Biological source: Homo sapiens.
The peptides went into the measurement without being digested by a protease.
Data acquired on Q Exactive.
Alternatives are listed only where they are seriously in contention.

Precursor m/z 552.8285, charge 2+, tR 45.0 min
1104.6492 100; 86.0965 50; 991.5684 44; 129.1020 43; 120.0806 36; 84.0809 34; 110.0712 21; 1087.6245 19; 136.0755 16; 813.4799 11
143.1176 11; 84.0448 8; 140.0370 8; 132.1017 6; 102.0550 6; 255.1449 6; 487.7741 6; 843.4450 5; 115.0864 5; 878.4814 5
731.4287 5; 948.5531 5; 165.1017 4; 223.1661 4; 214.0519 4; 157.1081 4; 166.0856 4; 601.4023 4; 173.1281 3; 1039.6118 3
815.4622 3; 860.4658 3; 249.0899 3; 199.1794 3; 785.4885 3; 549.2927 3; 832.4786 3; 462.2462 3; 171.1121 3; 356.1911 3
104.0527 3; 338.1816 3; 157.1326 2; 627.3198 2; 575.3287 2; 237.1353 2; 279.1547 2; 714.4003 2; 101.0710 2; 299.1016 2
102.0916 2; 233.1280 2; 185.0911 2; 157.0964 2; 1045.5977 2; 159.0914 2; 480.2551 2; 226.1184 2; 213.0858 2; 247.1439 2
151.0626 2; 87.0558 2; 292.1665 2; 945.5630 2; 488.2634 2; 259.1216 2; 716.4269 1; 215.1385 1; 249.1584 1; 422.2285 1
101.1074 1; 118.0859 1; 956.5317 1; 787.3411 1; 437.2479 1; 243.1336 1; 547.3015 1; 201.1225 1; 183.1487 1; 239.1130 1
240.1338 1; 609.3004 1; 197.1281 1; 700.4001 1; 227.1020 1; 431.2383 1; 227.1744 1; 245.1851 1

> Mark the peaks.
ion	m/z
y1 +I	132.1017
y2 +L	245.1851
y7	785.4885
y8 +Y	948.5531
b4	462.2462
b5 +L	575.3287
b6 +R	731.4287
b7 +E	860.4658
y2-H2O	227.1744
b6-NH3	714.4003
b7-NH3	843.4450
b7-NH3++	422.2285
b8-NH3	956.5317
a7	832.4786
precursor	1104.6492
immonium E-H2O	84.0448
immonium L/I	86.0965
immonium E	102.0550
immonium Y	136.0755

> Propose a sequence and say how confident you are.
RYAALRELI (99%)

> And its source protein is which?
Coiled-coil domain-containing protein 97 (CCDC97, Q96F63), residues 158 to 166.

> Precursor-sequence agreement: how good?
Calc. m/z 552.8298, error -2.4 ppm.